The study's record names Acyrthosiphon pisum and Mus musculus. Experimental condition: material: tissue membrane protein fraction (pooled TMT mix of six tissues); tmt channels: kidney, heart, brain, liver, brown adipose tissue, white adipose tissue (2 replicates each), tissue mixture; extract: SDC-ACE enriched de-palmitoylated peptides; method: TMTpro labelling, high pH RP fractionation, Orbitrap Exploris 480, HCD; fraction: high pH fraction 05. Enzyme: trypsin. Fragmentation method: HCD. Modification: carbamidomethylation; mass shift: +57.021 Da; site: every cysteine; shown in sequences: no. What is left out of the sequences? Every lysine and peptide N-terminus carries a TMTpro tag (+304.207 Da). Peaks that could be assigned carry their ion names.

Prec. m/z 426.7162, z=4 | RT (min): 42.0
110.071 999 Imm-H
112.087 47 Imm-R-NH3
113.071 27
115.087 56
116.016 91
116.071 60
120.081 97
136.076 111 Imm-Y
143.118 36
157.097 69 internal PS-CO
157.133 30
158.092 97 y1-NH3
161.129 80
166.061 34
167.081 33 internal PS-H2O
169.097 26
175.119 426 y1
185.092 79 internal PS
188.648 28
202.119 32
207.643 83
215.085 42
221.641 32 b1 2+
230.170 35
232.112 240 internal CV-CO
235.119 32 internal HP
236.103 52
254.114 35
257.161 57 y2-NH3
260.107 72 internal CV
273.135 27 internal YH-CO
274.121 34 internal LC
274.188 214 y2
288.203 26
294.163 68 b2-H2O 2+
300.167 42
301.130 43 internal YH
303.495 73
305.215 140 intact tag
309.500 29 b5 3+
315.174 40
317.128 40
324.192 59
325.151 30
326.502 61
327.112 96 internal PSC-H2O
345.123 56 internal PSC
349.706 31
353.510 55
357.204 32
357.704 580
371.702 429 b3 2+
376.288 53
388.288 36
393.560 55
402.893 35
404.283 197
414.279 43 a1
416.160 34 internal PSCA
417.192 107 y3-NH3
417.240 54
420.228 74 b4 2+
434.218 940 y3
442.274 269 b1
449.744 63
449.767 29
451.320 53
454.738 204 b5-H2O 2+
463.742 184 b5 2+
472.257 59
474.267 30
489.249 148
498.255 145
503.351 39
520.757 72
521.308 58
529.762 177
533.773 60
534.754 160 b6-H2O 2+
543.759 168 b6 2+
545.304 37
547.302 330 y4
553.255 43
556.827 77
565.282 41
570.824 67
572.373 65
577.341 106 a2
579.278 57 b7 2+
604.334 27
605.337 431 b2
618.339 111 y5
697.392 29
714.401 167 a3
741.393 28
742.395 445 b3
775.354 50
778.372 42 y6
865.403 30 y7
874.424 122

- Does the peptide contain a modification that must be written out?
  No modifications to list.

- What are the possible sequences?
    HYHPSCALCVR (prob. 99%)

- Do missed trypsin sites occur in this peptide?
  Zero missed sites.

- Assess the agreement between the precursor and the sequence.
  The deviation from the calculated m/z of 426.7162 is 0.0 ppm.

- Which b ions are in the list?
  b1, b2, b3, b4, b5, b6 and b7.